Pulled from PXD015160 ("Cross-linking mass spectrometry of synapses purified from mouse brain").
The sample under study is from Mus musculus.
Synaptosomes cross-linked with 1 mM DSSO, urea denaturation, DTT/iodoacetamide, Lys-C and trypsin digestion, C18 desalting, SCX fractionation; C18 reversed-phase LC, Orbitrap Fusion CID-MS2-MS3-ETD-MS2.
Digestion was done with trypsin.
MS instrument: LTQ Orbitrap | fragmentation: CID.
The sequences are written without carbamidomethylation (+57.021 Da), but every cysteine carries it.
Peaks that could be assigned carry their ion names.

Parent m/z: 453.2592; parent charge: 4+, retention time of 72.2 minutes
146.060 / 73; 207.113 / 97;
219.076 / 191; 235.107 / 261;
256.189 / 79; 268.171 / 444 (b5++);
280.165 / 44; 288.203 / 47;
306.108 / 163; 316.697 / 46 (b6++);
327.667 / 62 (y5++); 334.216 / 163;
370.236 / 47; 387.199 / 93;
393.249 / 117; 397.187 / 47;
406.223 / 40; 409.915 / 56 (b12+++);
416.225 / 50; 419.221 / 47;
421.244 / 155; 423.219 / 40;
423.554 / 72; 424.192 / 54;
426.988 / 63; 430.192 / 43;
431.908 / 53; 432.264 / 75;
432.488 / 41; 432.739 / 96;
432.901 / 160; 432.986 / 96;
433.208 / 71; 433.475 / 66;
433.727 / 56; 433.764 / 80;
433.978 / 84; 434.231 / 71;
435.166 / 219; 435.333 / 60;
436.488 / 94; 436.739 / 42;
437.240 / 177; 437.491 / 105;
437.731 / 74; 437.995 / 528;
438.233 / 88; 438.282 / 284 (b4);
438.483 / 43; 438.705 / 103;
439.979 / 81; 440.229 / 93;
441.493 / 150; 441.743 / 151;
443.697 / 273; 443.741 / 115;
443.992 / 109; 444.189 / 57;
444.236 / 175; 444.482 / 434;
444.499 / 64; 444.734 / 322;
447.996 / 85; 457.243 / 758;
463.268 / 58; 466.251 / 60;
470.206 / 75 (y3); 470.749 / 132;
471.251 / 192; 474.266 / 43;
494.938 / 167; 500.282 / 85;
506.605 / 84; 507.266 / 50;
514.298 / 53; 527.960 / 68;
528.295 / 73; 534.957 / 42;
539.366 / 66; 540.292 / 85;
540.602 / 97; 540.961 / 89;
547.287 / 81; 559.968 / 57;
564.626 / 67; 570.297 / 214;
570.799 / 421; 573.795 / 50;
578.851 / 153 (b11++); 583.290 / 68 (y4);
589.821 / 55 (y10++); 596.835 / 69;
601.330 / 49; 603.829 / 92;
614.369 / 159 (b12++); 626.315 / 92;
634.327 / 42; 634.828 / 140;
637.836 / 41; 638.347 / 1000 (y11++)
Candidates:
  LRPAPPLRPSAALCYK | 60%
  something else | 40%